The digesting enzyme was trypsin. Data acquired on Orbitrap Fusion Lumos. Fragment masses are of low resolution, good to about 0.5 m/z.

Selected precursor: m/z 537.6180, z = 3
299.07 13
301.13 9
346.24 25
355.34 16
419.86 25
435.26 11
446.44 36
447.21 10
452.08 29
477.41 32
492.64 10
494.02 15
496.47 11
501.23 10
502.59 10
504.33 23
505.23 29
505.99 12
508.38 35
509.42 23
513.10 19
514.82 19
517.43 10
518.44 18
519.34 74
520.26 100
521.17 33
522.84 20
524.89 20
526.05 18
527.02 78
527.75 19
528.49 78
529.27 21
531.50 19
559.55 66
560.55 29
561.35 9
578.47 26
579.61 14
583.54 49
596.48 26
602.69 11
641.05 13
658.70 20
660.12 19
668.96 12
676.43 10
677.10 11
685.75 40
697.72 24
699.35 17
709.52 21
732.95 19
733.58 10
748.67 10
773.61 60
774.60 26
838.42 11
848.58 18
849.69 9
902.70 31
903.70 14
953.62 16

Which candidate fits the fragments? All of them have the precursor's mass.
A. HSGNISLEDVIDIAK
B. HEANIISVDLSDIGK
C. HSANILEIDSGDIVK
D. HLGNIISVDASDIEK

A

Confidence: almost certain
Peaks accounted for: 527.02 b10^2, 559.55 y5, 773.61 y7, 583.54 b11^2, 446.44 y4, 508.38 y9^2, 477.41 b9^2, 902.70 y8, 452.08 y8^2, 560.55 y5+i, 578.47 b6-18, 596.48 b6, 774.60 y7+i, 419.86 b8^2, 697.72 b13^2, 709.52 b7, 658.70 y6, 732.95 b14^2, 953.62 b9, 355.34 b7^2, 903.70 y8+i, 641.05 b12^2